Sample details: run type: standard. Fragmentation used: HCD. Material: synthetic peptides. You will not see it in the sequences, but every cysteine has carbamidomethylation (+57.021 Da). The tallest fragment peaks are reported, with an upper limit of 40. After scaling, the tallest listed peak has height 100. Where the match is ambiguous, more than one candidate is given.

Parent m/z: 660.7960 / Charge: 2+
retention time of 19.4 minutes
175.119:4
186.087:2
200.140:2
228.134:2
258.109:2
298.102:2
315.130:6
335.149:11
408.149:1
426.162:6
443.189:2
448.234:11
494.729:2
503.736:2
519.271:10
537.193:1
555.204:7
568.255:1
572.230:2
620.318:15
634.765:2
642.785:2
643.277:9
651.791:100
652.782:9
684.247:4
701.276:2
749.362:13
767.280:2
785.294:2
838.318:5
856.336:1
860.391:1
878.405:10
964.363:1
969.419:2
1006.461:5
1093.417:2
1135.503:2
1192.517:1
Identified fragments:
y1 175.119
y2 335.149
y3 448.234
y4 519.271
y5 620.318
y6 749.362
y7 878.405
y8 1006.461
y8 2+ 503.736
y9 1135.503
y9 2+ 568.255
y10 1192.517
b2 186.087
b3 315.130
b4 443.189
b5 572.230
b6 701.276
y7-H2O 860.391
y8-H2O 2+ 494.729
b3-NH3 298.102
b4-NH3 426.162
b5-NH3 555.204
b6-NH3 684.247
b7-NH3 785.294
b8-NH3 856.336
b9-NH3 969.419
p-H2O 2+ 651.791
int EQ 258.109
Matches:
#1 QGEQEETALCR 99%
PTMs: only the fixed ones
Elemental formula: C51H85N17O22S
Theoretical neutral mass: 1319.5776 Da
Error: -0.1 ppm
Precursor neutral mass: 1319.577 Da
Order not fixed by the main ion series: none